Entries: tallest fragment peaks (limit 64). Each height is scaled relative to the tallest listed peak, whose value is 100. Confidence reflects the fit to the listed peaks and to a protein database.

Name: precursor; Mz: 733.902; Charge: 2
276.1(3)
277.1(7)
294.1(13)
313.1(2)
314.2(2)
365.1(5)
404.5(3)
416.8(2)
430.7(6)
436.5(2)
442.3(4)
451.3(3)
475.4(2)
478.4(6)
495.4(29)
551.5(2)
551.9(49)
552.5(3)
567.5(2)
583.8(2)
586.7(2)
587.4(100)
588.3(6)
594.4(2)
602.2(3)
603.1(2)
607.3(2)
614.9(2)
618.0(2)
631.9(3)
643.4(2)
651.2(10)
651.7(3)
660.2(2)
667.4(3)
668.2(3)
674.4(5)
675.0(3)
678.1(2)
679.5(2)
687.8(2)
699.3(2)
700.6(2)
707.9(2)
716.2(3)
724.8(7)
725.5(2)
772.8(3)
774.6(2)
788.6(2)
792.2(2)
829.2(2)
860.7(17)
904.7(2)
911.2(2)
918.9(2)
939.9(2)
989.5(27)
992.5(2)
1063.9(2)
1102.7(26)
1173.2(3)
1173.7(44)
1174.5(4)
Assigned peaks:
  294.1 y2 +QF
  365.1 y3 +A
  478.4 y4 +L
  607.3 y5 +E
  992.5 y8 +QAW
  404.5 b1 +[+304.2071]-V
  475.4 b2 +A
  674.4 b4 +QA
  860.7 b5 +W
  989.5 b6 +E
  1102.7 b7 +L
  1173.7 b8 +A
  276.1 y2-H2O
  277.1 y2-NH3
  1174.5 b8 M+1
Plausible peptides:
* [+304.2071]-VAQAWELAQF (prob. 99%)
Mods: a TMTpro tag on the N-terminus
Chemical formula: C63[13C]7H104N14[15N]2O18
Monoisotopic mass: 1465.7890 Da
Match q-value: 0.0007
Taxon: Mus musculus
Stretches of unproven order: Q3-A4, Q9-F10

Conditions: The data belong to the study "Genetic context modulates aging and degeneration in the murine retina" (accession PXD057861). The sample was prepared from Mus musculus. Experimental condition: material: retina; mixed conditions: nine mouse strains at 4, 12 and 18 months, both sexes, plus pooled carrier channel. Cleaved with trypsin. These are CID spectra acquired on Orbitrap Eclipse. MS2 resolution: low (0.5 m/z tolerance).